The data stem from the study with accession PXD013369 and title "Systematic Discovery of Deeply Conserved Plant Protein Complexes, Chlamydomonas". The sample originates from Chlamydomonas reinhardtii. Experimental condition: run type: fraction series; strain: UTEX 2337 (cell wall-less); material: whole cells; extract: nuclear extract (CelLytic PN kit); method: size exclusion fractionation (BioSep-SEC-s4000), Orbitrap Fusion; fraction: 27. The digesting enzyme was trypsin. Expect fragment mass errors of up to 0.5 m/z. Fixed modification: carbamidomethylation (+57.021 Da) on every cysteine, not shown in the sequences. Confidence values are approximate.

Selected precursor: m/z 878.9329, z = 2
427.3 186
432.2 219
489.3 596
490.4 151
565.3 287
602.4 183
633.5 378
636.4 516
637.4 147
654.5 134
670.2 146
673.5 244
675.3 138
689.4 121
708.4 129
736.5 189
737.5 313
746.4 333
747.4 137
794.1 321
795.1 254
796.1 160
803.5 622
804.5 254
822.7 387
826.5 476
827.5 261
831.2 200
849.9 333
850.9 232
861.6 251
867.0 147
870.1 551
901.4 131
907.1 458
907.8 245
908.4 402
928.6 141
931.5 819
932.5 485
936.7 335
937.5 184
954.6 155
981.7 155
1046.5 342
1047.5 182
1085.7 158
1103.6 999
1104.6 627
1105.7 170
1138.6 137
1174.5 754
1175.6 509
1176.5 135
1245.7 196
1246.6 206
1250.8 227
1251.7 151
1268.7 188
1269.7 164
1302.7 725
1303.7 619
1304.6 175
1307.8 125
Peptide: LGGGGLGAAGDGAGGSIGGGGGGK - firm, 99%
Elemental formula: C70H117N25O28 | Monoisotopic mass: 1755.8500 Da | Matched intensity: 66% | Cleavages seen: 15 of 23 | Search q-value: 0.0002 | From protein: Uncharacterized protein (CHLRE_17g739700v5, A0A2K3CRN3) | Location: 1174-1197 | Neutral mass: 1755.851 Da
Peaks accounted for: {"432.2": "y6", "489.3": "y7", "602.4": "y8", "689.4": "y9", "746.4": "y10", "803.5": "y11", "931.5": "y13", "1046.5": "y14", "1103.6": "y15", "1174.5": "y16", "1245.7": "y17", "1302.7": "y18", "708.4": "y19^2", "794.1": "y22^2", "822.7": "y23^2", "654.5": "b9", "826.5": "b11", "954.6": "b13", "1268.7": "b17", "565.3": "b8-H2O", "636.4": "b9-H2O", "427.3": "a6", "870.1": "precursor-H2O^2", "490.4": "y7 13C", "637.4": "b9-H2O 13C", "747.4": "y10 13C", "804.5": "y11 13C", "827.5": "b11 13C", "932.5": "y13 13C", "1047.5": "y14 13C", "1104.6": "y15 13C", "1175.6": "y16 13C", "1269.7": "b17 13C", "1303.7": "y18 13C"}